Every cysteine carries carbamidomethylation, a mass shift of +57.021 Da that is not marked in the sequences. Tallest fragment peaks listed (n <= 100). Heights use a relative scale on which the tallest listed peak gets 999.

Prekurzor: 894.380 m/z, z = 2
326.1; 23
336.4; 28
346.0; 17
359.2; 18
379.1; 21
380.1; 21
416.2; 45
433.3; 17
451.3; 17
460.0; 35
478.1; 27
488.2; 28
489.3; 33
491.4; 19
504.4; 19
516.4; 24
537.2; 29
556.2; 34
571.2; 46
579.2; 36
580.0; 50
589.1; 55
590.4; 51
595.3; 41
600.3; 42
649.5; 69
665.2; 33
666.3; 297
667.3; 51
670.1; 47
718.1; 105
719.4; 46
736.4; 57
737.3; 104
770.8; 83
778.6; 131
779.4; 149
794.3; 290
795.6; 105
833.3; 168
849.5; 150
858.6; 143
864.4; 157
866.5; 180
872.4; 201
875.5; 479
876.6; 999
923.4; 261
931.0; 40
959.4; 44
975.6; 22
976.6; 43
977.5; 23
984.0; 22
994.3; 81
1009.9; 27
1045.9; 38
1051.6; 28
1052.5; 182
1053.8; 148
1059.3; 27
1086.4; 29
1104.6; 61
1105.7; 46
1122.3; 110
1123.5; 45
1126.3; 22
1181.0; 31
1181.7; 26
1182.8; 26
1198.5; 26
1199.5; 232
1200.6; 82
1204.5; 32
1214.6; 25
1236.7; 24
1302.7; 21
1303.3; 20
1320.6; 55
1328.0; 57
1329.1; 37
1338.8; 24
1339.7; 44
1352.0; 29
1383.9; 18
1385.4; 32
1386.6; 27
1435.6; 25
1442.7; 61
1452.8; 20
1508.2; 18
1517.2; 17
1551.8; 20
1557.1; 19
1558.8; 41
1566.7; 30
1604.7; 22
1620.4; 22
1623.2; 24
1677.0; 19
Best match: TEDGGEFEEGASENNAK(+4.03)
Conf.: 0.99
Alternative assignments: none in contention
Chemical formula: C71H102[2H]4N20O34
Intensity explained: 33%
Cleavages seen: 11 of 16
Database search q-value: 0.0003
Observed mass: 1786.745 Da
Assignments: y5 = 579.2; y6 = 666.3; y7 = 737.3; y8 = 794.3; y9 = 923.4; y10 = 1052.5; y11 = 1199.5; y11++ = 600.3; y14 = 1442.7; y15++ = 779.4; b5 = 460.0; b6 = 589.1; b9 = 994.3; b11 = 1122.3; b15 = 1566.7; b6-H2O = 571.2; b7-H2O = 718.1; b14-NH3 = 1435.6; y15-H2O++ or y15-NH3++ = 770.8; y6 iso1 = 667.3; b11 iso1 = 1123.5; y11 iso1 = 1200.6

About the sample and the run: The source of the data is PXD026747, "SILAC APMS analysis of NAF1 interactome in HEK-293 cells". Organism(s): Homo sapiens. Digestion of the proteins employed trypsin. Spectrometer: LTQ Orbitrap Elite. MS2 resolution: low (0.5 m/z tolerance).